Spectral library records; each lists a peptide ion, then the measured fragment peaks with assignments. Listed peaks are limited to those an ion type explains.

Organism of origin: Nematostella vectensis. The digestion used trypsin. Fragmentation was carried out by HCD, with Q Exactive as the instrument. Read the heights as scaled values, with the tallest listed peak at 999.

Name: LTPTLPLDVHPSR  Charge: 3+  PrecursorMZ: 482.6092
110.071 : 392 (immonium H)
171.113 : 292 (int(TP-CO))
175.119 : 280 (y1)
181.097 : 593 (int(TP-H2O))
183.149 : 190 (int(LP-CO))
187.144 : 641 (a2)
197.128 : 126 (b2-H2O)
199.108 : 319 (int(TP))
211.144 : 128 (int(LP))
215.139 : 407 (b2)
237.136 : 130 (int(VH))
248.635 : 150 (y4++)
294.181 : 260 (b3-H2O)
298.169 : 227 (y5++)
326.171 : 269 (int(PLD))
359.203 : 682 (y3)
411.231 : 258 (y11+++)
460.751 : 999 (y8++)
496.262 : 222 (y4)
517.294 : 211 (y9++)
595.331 : 170 (y5)
710.357 : 254 (y6)
920.494 : 546 (y8)
Match probability: 99%